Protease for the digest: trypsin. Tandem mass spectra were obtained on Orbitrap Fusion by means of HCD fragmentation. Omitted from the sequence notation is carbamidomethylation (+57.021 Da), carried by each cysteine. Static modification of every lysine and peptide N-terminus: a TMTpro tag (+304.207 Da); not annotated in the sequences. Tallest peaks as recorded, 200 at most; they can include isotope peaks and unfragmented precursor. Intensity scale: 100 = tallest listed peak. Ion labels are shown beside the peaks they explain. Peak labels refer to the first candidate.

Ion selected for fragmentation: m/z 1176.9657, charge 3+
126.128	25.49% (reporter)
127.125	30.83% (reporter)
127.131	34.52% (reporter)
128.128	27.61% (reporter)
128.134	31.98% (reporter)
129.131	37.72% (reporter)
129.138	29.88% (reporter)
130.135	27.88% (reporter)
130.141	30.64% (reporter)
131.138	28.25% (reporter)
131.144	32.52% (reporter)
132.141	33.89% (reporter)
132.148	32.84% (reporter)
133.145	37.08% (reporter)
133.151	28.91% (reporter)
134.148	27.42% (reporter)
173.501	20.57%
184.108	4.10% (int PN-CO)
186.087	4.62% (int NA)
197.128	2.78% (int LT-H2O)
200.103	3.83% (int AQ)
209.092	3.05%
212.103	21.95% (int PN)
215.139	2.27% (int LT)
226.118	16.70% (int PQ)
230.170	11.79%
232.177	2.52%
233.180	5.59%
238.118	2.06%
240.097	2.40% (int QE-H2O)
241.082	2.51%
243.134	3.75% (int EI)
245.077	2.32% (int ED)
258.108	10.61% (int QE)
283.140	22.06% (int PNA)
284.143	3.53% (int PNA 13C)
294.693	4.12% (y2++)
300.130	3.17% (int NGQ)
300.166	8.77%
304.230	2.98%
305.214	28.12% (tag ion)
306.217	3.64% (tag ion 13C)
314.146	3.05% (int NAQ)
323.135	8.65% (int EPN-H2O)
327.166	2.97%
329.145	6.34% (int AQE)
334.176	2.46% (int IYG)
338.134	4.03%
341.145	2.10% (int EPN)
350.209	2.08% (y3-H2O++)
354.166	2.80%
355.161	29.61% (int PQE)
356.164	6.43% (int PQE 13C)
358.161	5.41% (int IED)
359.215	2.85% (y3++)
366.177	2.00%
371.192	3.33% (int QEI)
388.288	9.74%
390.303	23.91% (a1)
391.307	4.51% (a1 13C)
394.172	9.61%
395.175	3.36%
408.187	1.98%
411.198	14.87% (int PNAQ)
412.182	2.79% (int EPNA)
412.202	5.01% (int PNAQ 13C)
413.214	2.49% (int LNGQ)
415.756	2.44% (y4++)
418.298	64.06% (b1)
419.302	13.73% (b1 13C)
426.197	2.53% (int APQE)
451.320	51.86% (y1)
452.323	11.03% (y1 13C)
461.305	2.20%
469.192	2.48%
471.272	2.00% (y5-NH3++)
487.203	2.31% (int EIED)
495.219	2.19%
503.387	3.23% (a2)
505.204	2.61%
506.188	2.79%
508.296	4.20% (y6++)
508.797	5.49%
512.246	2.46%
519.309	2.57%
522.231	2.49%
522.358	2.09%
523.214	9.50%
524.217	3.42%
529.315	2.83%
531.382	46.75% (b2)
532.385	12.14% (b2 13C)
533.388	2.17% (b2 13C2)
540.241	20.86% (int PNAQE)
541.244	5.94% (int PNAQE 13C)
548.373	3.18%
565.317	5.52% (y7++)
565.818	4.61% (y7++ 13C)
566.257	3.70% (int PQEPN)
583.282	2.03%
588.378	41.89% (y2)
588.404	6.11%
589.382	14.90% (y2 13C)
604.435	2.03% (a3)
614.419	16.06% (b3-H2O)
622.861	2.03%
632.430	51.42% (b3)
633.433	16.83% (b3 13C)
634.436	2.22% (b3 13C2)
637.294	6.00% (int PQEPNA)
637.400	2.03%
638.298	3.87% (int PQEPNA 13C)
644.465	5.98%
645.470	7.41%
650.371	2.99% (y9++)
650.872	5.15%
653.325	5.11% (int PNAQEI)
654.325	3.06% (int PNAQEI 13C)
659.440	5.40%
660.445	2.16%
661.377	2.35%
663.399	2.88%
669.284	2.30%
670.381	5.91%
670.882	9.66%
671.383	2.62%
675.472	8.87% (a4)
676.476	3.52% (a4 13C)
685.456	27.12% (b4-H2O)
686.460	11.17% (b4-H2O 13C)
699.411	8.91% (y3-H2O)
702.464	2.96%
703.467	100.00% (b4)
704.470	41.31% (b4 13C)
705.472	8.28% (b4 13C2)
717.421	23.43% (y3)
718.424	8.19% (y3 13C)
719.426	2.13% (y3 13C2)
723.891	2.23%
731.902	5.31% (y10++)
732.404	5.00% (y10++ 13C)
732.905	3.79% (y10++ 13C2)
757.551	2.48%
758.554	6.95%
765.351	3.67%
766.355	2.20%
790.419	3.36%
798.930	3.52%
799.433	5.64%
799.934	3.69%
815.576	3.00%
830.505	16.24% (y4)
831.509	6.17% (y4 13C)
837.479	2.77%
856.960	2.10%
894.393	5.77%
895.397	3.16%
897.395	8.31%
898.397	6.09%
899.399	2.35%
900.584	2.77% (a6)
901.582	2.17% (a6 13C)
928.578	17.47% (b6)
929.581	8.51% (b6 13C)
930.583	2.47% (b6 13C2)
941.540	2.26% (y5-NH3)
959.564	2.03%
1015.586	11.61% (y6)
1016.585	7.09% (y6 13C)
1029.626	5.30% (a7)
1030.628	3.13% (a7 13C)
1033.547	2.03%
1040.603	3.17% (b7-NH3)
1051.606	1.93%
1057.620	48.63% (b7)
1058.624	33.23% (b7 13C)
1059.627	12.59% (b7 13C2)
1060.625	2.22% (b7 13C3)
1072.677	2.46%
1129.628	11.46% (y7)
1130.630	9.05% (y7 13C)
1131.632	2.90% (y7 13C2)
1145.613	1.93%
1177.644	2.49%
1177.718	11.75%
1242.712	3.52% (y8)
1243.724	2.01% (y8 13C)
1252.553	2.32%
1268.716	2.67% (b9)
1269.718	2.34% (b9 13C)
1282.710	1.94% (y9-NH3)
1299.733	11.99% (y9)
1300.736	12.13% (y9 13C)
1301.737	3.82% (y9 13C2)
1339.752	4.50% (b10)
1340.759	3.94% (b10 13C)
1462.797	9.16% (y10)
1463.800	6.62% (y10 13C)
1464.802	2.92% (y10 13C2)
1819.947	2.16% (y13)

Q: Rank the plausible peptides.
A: ILTAPQEPNAQEIEDIYGLNGQIEHK
Reliability: 99%
Next best: none